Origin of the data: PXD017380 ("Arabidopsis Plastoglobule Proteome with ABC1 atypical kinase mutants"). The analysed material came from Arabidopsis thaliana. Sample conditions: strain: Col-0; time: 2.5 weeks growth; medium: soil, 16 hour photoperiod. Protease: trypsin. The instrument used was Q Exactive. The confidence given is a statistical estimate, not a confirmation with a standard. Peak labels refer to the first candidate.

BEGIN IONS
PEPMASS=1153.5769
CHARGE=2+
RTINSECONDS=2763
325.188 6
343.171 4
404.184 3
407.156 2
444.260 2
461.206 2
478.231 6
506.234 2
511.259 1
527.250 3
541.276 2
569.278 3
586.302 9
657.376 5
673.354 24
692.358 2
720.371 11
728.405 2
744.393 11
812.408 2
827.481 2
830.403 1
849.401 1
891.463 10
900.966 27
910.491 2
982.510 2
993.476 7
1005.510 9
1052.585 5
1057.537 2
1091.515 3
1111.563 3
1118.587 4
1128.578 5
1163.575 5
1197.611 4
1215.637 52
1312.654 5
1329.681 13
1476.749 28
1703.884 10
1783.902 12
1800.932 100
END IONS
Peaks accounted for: 673.354 -> y6 | 744.393 -> y7 | 891.463 -> y8 | 1005.510 -> y9 | 1118.587 -> y10 | 1215.637 -> y11 | 1329.681 -> y12 | 1476.749 -> y13 | 1703.884 -> y16 | 1800.932 -> y17 | 900.966 -> y17²⁺ | 982.510 -> y18²⁺ | 506.234 -> b5 | 830.403 -> b9 | 1091.515 -> b11 | 1197.611 -> y11-H2O | 1312.654 -> y12-NH3 | 1783.902 -> y17-NH3 | 812.408 -> b9-H2O | 478.231 -> a5 | 325.188 -> int(NPL) | 527.250 -> int(PTQEA) | 586.302 -> int(PGGIFN)
Best match: GEVGYPGGIFNPLNFAPTQEAK (99%)
Chemical formula: C106H156N26O32
Precursor error: +0.6 ppm
Matched intensity: 83%
Cleavages seen: 11 of 21
Precursor neutral mass: 2305.139 Da
Order not shown by the fragments: G1-G4, G7-I9, P17-K22